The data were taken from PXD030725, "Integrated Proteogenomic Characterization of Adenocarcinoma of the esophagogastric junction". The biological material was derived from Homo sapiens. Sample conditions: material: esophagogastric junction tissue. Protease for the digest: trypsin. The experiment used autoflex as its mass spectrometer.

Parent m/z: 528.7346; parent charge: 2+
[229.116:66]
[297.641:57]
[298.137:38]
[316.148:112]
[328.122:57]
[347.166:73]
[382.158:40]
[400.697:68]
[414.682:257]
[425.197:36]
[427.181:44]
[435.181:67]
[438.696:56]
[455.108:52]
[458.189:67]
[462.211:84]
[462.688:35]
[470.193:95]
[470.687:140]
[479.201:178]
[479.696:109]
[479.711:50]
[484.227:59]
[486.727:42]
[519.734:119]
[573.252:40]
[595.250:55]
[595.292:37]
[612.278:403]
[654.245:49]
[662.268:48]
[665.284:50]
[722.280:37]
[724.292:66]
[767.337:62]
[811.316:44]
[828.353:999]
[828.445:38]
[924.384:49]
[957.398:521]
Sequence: VESEQHGDR
Confidence: 99%
PTMs: none | Monoisotopic mass: 1055.4632 Da | Mass error: -8.1 ppm | Share of listed intensity explained: 75% | Cleavages seen: 7 of 8 | Order not shown by the fragments: D8-R9
Ion assignments:
- 347.166: y3 +GDR
- 484.227: y4 +H
- 612.278: y5 +Q
- 828.353: y7 +SE
- 414.682: y7 2+
- 957.398: y8 +E
- 479.201: y8 2+
- 229.116: b2 +VE
- 316.148: b3 +S
- 573.252: b5 +EQ
- 767.337: b7 +HG
- 595.250: y5-NH3
- 297.641: y5-H2O 2+
- 724.292: y6-NH3
- 470.193: y8-H2O 2+
- 470.687: y8-NH3 2+
- 298.137: b3-H2O
- 427.181: b4-H2O
- 519.734: precursor-H2O 2+